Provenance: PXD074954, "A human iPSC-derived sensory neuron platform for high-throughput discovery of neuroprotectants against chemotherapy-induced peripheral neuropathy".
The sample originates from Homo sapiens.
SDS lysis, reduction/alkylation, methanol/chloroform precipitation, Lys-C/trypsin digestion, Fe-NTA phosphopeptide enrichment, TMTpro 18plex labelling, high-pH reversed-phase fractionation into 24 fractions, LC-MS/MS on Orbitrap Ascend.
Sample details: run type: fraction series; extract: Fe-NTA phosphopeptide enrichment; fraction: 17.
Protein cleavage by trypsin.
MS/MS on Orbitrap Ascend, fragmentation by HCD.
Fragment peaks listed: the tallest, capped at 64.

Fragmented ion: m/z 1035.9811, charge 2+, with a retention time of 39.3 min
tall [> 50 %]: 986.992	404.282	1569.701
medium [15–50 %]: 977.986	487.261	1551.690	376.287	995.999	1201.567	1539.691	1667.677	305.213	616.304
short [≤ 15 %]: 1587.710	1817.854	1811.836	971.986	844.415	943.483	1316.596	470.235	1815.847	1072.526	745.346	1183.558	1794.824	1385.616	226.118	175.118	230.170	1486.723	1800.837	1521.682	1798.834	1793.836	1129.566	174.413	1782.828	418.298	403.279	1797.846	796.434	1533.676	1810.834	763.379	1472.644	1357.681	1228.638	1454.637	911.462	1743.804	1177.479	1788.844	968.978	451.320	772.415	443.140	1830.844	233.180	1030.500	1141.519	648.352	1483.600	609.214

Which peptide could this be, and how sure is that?
[TMTpro]-VPSS[Phospho]DEEVVEEPQSR (95%)

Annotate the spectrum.
175.12: y1+, 487.26: y4+, 616.30: y5+, 745.35: y6+, 844.42: y7+, 943.48: y8+, 1072.53: y9+, 1201.57: y10+, 1316.60: y11+, 1483.60: y12+, 1667.68: y14+, 404.28: b1+, 470.24: y4-NH3+, 1183.56: y10-H2O+, 1385.62: y12-H3PO4+, 1472.64: y13-H3PO4+, 1569.70: y14-H3PO4+, 772.42: b5-H3PO4+, 1030.50: b7-H3PO4+, 1129.57: b8-H3PO4+, 1228.64: b9-H3PO4+, 1357.68: b10-H3PO4+, 1486.72: b11-H3PO4+, 376.29: a1+, 986.99: precursor-H3PO4++, 226.12: internal PQ, 305.21: whole tag

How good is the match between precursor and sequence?
The theoretical value, m/z 1035.9812, yields a relative error of -0.1 ppm.

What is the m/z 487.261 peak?
Identity of m/z 487.261: y4+ - the last 4 residues (PQSR), charge 1+.